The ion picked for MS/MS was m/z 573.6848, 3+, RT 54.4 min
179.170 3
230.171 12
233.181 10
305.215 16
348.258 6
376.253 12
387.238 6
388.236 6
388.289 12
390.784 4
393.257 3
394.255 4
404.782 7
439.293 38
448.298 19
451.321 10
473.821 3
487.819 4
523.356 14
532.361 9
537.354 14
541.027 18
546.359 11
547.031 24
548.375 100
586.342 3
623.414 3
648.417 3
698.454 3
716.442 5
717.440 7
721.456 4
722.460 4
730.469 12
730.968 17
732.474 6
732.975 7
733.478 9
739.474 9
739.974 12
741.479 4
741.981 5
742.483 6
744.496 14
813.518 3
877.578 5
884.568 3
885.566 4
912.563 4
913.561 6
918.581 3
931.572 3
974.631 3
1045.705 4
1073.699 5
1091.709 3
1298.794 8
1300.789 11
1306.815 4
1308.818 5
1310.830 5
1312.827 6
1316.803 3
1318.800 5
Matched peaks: cleaved tag at 305.215, a1 at 348.258, b1 at 376.253, b2++ at 404.782, b3-H3PO4++ at 439.293, y1 at 451.321, b4-H3PO4++ at 487.819, b5-H3PO4++ at 537.354, parent-H3PO4+++ at 541.027, y2 at 548.375, b5++ at 586.342, y6-H3PO4++ at 623.414, y4 at 744.496, y5-H3PO4 at 813.518, b3-H3PO4 at 877.578, b4-H3PO4 at 974.631, b5-H3PO4 at 1073.699
Proposed sequence: [TMTpro]-AK[TMTpro]S[Phospho]PVPK[TMTpro]
Match probability: 99%
Modifications: a TMTpro tag on the N-terminus, a TMTpro tag on K2, phosphorylation on S3 and a TMTpro tag on K7 | Precursor error: +0.7 ppm | Cleavages seen: 5 of 6 | From protein: Neurofilament medium polypeptide (NEFM, P07197) | Measured neutral mass: 1718.033 Da | Stretches of unproven order: P4-V5

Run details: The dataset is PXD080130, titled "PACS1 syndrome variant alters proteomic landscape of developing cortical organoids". Biological source: Homo sapiens. Proteolysis was carried out with trypsin. The mass spectrometer used was Orbitrap Fusion Lumos, with HCD as the fragmentation method.